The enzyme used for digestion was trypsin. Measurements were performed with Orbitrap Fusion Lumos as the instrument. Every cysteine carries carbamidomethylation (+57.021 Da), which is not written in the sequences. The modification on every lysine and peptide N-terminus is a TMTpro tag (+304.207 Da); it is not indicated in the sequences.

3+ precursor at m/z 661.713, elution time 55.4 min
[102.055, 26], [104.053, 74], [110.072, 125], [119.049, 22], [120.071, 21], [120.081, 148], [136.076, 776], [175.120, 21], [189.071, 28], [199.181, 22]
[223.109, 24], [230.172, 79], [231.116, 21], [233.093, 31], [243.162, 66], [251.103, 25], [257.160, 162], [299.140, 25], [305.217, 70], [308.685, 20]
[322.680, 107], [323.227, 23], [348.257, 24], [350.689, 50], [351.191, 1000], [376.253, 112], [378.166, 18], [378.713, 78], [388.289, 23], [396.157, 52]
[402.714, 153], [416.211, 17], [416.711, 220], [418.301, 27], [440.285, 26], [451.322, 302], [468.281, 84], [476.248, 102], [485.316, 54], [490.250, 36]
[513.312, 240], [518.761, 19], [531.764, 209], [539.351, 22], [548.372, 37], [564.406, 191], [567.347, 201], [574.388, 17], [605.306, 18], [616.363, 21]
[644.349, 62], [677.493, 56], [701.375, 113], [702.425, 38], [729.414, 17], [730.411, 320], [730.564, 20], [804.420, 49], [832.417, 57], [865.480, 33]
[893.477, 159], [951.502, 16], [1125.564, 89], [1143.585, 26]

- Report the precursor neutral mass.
  Computed: 1982.117 Da. Method: (m/z − 1.00728) × 3.

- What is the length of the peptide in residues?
  The peptide is 10 residues long.

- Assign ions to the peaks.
  451.32 [y_1 +K] | 564.41 [y_2 +L] | 677.49 [y_3 +L] | 468.28 [b_1 +Y] | 567.35 [b_2 +V] | 730.41 [b_3 +Y] | 893.48 [b_4 +Y] | 1143.59 [b_6 +YS] | 1125.56 [b_6-H2O] | 440.29 [a_1] | 539.35 [a_2] | 702.43 [a_3] | 865.48 [a_4] | 136.08 [imm Y] | 305.22 [intact tag]

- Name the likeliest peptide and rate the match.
  1. YVYYYSYLLK, very high, 99%

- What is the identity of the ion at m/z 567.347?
  m/z 567.347 is b_2: the first 2 residues (YV), charge 1+.

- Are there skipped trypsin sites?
  Count: 0.

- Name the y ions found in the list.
  y1, y2 and y3.

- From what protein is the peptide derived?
  Phosphatidylinositol 3,4,5-trisphosphate 3-phosphatase and dual-specificity protein phosphatase PTEN (Pten, O08586), residues 174 to 183.